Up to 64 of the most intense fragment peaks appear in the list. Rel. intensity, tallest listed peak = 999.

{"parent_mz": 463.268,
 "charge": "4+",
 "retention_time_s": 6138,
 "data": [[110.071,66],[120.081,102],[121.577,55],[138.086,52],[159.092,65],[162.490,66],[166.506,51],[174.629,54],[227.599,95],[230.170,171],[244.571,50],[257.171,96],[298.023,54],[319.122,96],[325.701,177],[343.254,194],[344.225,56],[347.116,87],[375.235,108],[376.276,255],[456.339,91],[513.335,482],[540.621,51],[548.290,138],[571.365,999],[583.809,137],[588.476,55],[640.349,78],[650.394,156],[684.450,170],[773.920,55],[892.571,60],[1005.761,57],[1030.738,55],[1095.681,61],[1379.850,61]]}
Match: [TMT6plex]-ILDIAC[Carbamidomethyl]WVHHK[TMT6plex] (confident)
Modified residues: a TMT 6/10/11-plex tag on the N-terminus, carbamidomethylation on C6 and a TMT 6/10/11-plex tag on K11 | Elemental formula: C80[13C]8H138N20[15N]2O19S | Explained intensity: 77% | Cleavages seen: 9 of 10 | Source protein: Cathepsin D (Ctsd, P18242)
Explained peaks: b3 at 571.365 | y2 at 513.335 | y1 at 376.276 | b1 at 343.254 | y3(2+) at 325.701 | whole tag at 230.170 | b4 at 684.450 | y3 at 650.394 | y6(2+) at 548.290 | y7(2+) at 583.809 | y4(2+) at 375.235 | int C[Carbamidomethyl]W-CO at 319.122 | y2(2+) at 257.171 | b2 at 456.339 | int C[Carbamidomethyl]W at 347.116 | y8(2+) at 640.349 | imm(H) at 110.071 | imm(W) at 159.092

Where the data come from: The origin of the sample is Mus musculus. Sample conditions: strain: C57BL/6N; sex: male and female mixed in TMT set. The proteins were cleaved with trypsin. MS2 spectra: HCD, acquired on Orbitrap Exploris 240.